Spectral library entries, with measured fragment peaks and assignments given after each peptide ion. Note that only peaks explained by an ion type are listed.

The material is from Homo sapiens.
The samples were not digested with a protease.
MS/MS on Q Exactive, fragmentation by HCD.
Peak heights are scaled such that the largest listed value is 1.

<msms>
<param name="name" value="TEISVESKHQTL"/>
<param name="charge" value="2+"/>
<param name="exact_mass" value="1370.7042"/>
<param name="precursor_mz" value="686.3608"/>
<msms>
  <ion mz="231.098" intensity="1.000" annotation="b2+"/>
  <ion mz="1028.537" intensity="0.460" annotation="y9+"/>
  <ion mz="571.314" intensity="0.324" annotation="y10++"/>
  <ion mz="203.103" intensity="0.313" annotation="a2+"/>
  <ion mz="842.434" intensity="0.304" annotation="y7+"/>
  <ion mz="677.354" intensity="0.190" annotation="parent-H2O++"/>
  <ion mz="713.395" intensity="0.181" annotation="y6+"/>
  <ion mz="1141.628" intensity="0.169" annotation="y10+"/>
  <ion mz="941.511" intensity="0.148" annotation="y8+"/>
  <ion mz="413.204" intensity="0.137" annotation="b4-H2O+"/>
  <ion mz="344.183" intensity="0.134" annotation="b3+"/>
  <ion mz="514.774" intensity="0.131" annotation="y9++"/>
  <ion mz="570.289" intensity="0.130" annotation="b10++"/>
  <ion mz="620.812" intensity="0.126" annotation="b11++"/>
  <ion mz="498.272" intensity="0.117" annotation="y4+"/>
  <ion mz="993.501" intensity="0.112" annotation="b9-H2O+"/>
  <ion mz="110.072" intensity="0.098" annotation="Imm-H"/>
  <ion mz="233.149" intensity="0.075" annotation="y2+"/>
  <ion mz="132.103" intensity="0.052" annotation="y1+"/>
  <ion mz="431.217" intensity="0.052" annotation="b4+"/>
  <ion mz="1010.531" intensity="0.050" annotation="y9-H2O+"/>
  <ion mz="512.272" intensity="0.047" annotation="b5-H2O+"/>
  <ion mz="1139.573" intensity="0.042" annotation="b10+"/>
  <ion mz="102.056" intensity="0.040" annotation="Imm-E"/>
  <ion mz="201.125" intensity="0.039" annotation="int IS"/>
  <ion mz="612.307" intensity="0.039" annotation="b11-NH3++"/>
  <ion mz="611.813" intensity="0.036" annotation="b11-H2O++"/>
  <ion mz="659.317" intensity="0.033" annotation="b6+"/>
  <ion mz="824.435" intensity="0.032" annotation="y7-H2O+"/>
  <ion mz="215.138" intensity="0.031" annotation="y2-H2O+"/>
  <ion mz="217.082" intensity="0.031" annotation="int ES"/>
  <ion mz="562.305" intensity="0.030" annotation="y10-H2O++"/>
</msms>
</msms>
Probability correct: 99%

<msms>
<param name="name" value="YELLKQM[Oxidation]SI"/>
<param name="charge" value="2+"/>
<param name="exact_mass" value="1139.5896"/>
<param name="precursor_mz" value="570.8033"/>
<msms>
  <ion mz="136.076" intensity="1.000" annotation="Imm-Y"/>
  <ion mz="293.113" intensity="0.957" annotation="b2+"/>
  <ion mz="265.118" intensity="0.950" annotation="a2+"/>
  <ion mz="86.097" intensity="0.763" annotation="Imm-L/I"/>
  <ion mz="848.492" intensity="0.502" annotation="y7+"/>
  <ion mz="622.323" intensity="0.370" annotation="y5+"/>
  <ion mz="735.407" intensity="0.326" annotation="y6+"/>
  <ion mz="132.102" intensity="0.228" annotation="y1+"/>
  <ion mz="406.197" intensity="0.219" annotation="b3+"/>
  <ion mz="84.081" intensity="0.187" annotation="Imm-K-NH3"/>
  <ion mz="219.134" intensity="0.184" annotation="y2+"/>
  <ion mz="784.491" intensity="0.115" annotation="y7-CH4SO+"/>
  <ion mz="102.055" intensity="0.096" annotation="Imm-E"/>
  <ion mz="494.226" intensity="0.096" annotation="y4+"/>
  <ion mz="84.045" intensity="0.089" annotation="Imm-E-H2O"/>
  <ion mz="717.399" intensity="0.082" annotation="y6-H2O+"/>
  <ion mz="977.532" intensity="0.078" annotation="y8+"/>
  <ion mz="201.125" intensity="0.077" annotation="y2-H2O+"/>
  <ion mz="558.326" intensity="0.068" annotation="y5-CH4SO+"/>
  <ion mz="101.071" intensity="0.063" annotation="Imm-Q"/>
</msms>
</msms>
Probability correct: 99%

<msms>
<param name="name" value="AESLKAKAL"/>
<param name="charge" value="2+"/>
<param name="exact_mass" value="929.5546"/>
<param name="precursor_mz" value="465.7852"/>
<msms>
  <ion mz="86.097" intensity="1.000" annotation="Imm-L/I"/>
  <ion mz="201.087" intensity="0.664" annotation="b2+"/>
  <ion mz="173.092" intensity="0.461" annotation="a2+"/>
  <ion mz="84.081" intensity="0.321" annotation="Imm-K-NH3"/>
  <ion mz="102.055" intensity="0.313" annotation="Imm-E"/>
  <ion mz="132.102" intensity="0.248" annotation="y1+"/>
  <ion mz="365.745" intensity="0.196" annotation="y7++"/>
  <ion mz="84.045" intensity="0.187" annotation="Imm-E-H2O"/>
  <ion mz="203.139" intensity="0.141" annotation="y2+"/>
  <ion mz="456.780" intensity="0.100" annotation="parent-H2O++"/>
  <ion mz="530.369" intensity="0.098" annotation="y5+"/>
  <ion mz="288.118" intensity="0.088" annotation="b3+"/>
  <ion mz="270.108" intensity="0.079" annotation="b3-H2O+"/>
  <ion mz="400.237" intensity="0.076" annotation="b8++"/>
</msms>
</msms>
Probability correct: 95%